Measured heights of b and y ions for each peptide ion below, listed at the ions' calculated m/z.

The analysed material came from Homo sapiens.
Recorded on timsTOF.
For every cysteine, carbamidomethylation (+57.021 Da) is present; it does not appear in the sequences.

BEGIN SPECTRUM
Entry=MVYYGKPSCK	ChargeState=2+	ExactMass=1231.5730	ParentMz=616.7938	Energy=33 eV
#Peak m/z,height,Annotation
394.1755,65,y3
394.1795,57,b3
491.2282,88,y4
619.3232,39,y5
676.3447,96,y6
742.3593,100,b6
839.4080,44,y7
839.4120,54,b7
1002.4713,53,y8
1086.4747,58,b9
1101.5398,49,y9
END SPECTRUM

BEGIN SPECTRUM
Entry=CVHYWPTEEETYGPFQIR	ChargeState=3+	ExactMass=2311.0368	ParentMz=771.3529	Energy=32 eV
#Peak m/z,height,Annotation
288.2030,42,y2
330.6950,42,y5^2+
397.1653,16,b3
440.7374,34,y7^2+
491.2613,32,y8^2+
537.2291,44,b8^2+
555.7825,34,y9^2+
560.2286,19,b4
601.7504,44,b9^2+
620.3038,29,y10^2+
660.3828,45,y5
666.2717,45,b10^2+
716.7955,28,b11^2+
717.4042,100,y6
746.3079,35,b5
783.8754,23,y13^2+
798.3272,17,b12^2+
826.8380,19,b13^2+
843.3607,13,b6
880.4676,60,y7
944.4083,16,b7
981.5153,10,y8
1012.9278,23,b16^2+
1073.4509,22,b8
1110.5579,22,y9
1202.4935,19,b9
1239.6005,10,y10
1331.5361,20,b10
1432.5837,10,b11
END SPECTRUM

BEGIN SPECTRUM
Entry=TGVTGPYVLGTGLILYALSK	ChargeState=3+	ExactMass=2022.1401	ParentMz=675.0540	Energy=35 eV
#Peak m/z,height,Annotation
234.1448,55,y2
258.1448,44,b3
347.2289,69,y3
359.1925,56,b4
416.2140,49,b5
418.2660,70,y4
513.2667,58,b6
581.3293,48,y5
676.3301,55,b7
694.4134,100,y6
775.3985,32,b8
807.4975,65,y7
832.9847,70,y16^2+
888.4825,25,b9
920.5815,48,y8
945.5040,24,b10
977.6030,49,y9
1046.5516,24,b11
1078.6506,34,y10
1103.5731,64,b12
1135.6721,55,y11
1216.6572,85,b13
1248.7562,37,y12
1329.7413,45,b14
END SPECTRUM

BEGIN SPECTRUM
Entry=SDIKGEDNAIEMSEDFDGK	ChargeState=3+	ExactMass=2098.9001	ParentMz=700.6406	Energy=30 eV
#Peak m/z,height,Annotation
522.2538,65,b10^2+
581.2566,42,y5
586.7751,66,b11^2+
710.2991,72,y6
745.3363,48,b7
797.3312,100,y7
859.3792,33,b8
928.3717,52,y8
930.4163,21,b9
1043.5004,23,b10
1057.4143,42,y9
1170.4983,28,y10
1172.5430,35,b11
END SPECTRUM

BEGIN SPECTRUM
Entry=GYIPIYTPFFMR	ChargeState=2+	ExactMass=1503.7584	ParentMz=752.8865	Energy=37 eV
#Peak m/z,height,Annotation
221.0921,18,b2
306.1594,30,y2
334.1761,29,b3
431.2289,15,b4
453.2278,16,y3
544.3130,18,b5
600.2963,14,y4
697.3490,81,y5
707.3763,36,b6
798.3967,33,y6
808.4240,15,b7
961.4600,68,y7
1074.5441,71,y8
1171.5969,100,y9
END SPECTRUM

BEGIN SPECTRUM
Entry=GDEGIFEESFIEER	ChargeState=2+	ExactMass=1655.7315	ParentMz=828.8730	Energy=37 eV
#Peak m/z,height,Annotation
302.0983,30,b3
304.1616,30,y2
359.1198,51,b4
433.2041,55,y3
472.2038,100,b5
546.2882,29,y4
619.2722,39,b6
693.3566,30,y5
748.3148,16,b7
780.3887,25,y6
877.3574,12,b8
909.4312,34,y7
964.3894,27,b9
1038.4739,61,y8
1111.4579,16,b10
1185.5422,67,y9
1353.5845,10,b12
1355.6478,10,y11
END SPECTRUM

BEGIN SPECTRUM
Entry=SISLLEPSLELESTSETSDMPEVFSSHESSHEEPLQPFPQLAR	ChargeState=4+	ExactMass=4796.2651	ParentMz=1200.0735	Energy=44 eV
#Peak m/z,height,Annotation
288.1554,59,b3
401.2395,23,b4
514.3235,63,b5
643.3661,54,b6
828.4727,29,y7
940.5350,31,b9
1069.5775,51,b10
1182.6616,65,b11
1324.6406,100,y23^2+
END SPECTRUM

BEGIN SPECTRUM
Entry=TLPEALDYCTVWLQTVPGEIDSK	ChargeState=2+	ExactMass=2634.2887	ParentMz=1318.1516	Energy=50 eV
#Peak m/z,height,Annotation
462.2558,100,y4
745.3727,74,y7
844.4411,24,y8
945.4888,17,y9
1073.5474,100,y10
1186.6313,33,y11
1263.5925,20,b11
1372.7107,67,y12
END SPECTRUM